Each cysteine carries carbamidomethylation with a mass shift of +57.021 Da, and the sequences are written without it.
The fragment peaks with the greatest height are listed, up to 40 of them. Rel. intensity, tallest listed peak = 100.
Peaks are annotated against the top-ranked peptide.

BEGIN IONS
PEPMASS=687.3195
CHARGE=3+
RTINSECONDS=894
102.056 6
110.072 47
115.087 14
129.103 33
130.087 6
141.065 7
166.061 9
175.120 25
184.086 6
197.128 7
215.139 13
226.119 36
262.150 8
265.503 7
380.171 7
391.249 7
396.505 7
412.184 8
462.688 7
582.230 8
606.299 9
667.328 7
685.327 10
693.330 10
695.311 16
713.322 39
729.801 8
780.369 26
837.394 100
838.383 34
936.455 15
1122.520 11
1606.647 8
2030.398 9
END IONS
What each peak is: 175.120 -> y1; 262.150 -> y2; 606.299 -> y5; 693.330 -> y6; 780.369 -> y7; 837.394 -> y8; 936.455 -> y9; 1122.520 -> y11; 713.322 -> b8; 582.230 -> b7-H2O; 695.311 -> b8-H2O; 685.327 -> a8; 226.119 -> int. PQ; 412.184 -> int. PQGE; 102.056 -> imm(E); 110.072 -> imm(H)
Peptide: GSSSHGSIPQGEVGSSNMVSR
Estimated confidence: fairly confident, 90%
PTMs: none
Precursor mass error: -1.1 ppm
Cleavages seen: 9 of 20
Neutral mass: 2058.937 Da
Order taken from the database: G1-I8, P9-Q10, G11-E12, N17-V19

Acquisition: The sample is from Homo sapiens. Cells fractionated into secreted, cytoplasmic and nuclear fractions; proteins digested for bottom-up data-dependent LC-MS/MS on a Q Exactive Orbitrap; MaxQuant label-free quantification. Recorded for this sample: material: primary fibroblasts; treatment: untreated control; extract: cytoplasmic fraction; method: LC-MS/MS data-dependent, Q Exactive, label-free. Proteins were cut into peptides with trypsin. Fragmentation method: HCD.